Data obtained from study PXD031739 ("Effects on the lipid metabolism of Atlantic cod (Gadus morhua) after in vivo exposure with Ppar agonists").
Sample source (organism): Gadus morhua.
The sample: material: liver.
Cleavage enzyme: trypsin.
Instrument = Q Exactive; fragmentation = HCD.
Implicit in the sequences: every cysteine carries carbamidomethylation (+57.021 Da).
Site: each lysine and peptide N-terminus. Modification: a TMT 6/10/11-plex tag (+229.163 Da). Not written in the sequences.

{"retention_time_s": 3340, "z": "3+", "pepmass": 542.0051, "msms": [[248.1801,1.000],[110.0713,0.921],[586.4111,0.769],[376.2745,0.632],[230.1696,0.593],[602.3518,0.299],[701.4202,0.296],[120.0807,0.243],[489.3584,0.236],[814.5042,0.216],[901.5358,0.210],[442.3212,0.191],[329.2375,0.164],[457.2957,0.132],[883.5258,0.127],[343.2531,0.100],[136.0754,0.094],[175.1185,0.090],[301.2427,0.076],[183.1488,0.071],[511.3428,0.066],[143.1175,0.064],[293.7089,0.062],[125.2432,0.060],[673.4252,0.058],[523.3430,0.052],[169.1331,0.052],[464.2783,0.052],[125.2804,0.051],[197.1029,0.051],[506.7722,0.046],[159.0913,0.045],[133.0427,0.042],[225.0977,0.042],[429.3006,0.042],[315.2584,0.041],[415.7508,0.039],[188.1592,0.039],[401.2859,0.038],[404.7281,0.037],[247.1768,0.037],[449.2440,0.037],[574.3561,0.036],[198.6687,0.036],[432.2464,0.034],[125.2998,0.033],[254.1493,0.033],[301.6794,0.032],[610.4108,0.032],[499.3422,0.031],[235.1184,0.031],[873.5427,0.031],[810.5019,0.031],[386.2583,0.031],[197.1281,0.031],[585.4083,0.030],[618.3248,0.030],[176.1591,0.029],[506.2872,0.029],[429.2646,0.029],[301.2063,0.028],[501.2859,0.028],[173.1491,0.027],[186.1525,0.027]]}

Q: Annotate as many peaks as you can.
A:
immonium H	110.0713
immonium C(cam)	133.0427
int(SH-CO)	197.1029
int(SH)	225.0977
cleaved tag	230.1696
int(HP)	235.1184
y3++	293.7089
a1	301.2427
b1	329.2375
y1	376.2745
b2	442.3212
y2	489.3584
a3	574.3561
y3	586.4111
b3	602.3518
a4	673.4252
b4	701.4202
y5	810.5019
b5	814.5042
a6	873.5427
b6-H2O	883.5258
b6	901.5358

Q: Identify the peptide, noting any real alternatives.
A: VICVLSHPIK - confident

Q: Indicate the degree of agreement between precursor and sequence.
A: The expected m/z is 542.0055, making the error -0.8 ppm.

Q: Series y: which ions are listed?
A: y1, y2, y3 and y5.